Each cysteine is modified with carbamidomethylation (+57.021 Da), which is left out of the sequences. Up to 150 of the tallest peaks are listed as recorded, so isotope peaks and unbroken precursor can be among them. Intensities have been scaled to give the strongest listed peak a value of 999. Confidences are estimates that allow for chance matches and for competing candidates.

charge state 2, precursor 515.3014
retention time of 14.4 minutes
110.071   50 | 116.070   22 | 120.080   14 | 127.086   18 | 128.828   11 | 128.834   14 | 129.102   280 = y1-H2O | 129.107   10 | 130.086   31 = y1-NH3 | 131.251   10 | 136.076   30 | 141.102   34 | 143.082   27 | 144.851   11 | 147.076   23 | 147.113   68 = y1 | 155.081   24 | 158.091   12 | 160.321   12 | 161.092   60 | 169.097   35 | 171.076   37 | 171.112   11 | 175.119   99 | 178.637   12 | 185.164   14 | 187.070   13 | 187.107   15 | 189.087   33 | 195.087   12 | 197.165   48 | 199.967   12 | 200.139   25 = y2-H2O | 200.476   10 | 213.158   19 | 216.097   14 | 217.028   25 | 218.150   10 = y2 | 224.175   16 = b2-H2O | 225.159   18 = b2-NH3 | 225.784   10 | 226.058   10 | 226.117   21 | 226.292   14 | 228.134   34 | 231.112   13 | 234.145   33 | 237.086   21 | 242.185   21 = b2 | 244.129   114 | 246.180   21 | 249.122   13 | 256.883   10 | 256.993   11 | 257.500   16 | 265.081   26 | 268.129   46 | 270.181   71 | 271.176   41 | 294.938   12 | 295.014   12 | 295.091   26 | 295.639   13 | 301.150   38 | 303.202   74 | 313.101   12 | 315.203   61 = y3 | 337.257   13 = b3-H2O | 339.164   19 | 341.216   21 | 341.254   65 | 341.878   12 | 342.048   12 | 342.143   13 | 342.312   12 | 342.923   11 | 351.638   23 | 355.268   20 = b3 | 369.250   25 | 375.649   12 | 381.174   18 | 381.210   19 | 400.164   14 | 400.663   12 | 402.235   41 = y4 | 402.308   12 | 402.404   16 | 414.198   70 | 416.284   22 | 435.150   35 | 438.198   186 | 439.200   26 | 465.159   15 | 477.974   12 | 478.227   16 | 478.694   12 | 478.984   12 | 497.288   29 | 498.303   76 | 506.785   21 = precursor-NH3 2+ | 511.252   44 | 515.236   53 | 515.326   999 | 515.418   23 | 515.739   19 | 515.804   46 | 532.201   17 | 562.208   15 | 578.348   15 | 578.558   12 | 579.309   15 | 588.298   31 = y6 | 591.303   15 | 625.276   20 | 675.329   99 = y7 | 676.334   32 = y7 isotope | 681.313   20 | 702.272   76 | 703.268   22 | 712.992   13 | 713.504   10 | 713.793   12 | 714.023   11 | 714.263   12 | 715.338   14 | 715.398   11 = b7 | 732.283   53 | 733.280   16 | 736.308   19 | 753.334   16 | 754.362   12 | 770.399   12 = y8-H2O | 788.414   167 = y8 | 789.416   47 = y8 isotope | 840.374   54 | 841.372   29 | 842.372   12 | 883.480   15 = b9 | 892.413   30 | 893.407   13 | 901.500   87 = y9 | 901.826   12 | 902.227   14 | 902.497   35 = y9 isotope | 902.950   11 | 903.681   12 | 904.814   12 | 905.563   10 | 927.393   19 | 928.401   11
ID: KLISGESPAK
Match confidence: very high, 99%
Runners-up: none
Modifications: none; Monoisotopic mass: 1028.5866 Da; Share of listed intensity explained: 22%; Protein match: Inorganic pyrophosphatase (A0A0F7SJ82); Protein positions: 229-238; Organism: Phaffia rhodozyma; Residues whose order the peaks leave open: G5-E6

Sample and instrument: Sample organism: Phaffia rhodozyma. Experimental condition: strain: CBS 6938; genotype: wild type; material: cells; time: 12 h culture; extract: K-ε-GG ubiquitin remnant peptide enrichment. The digestion used trypsin. Spectra were acquired by HCD fragmentation; the instrument was Q Exactive HF-X.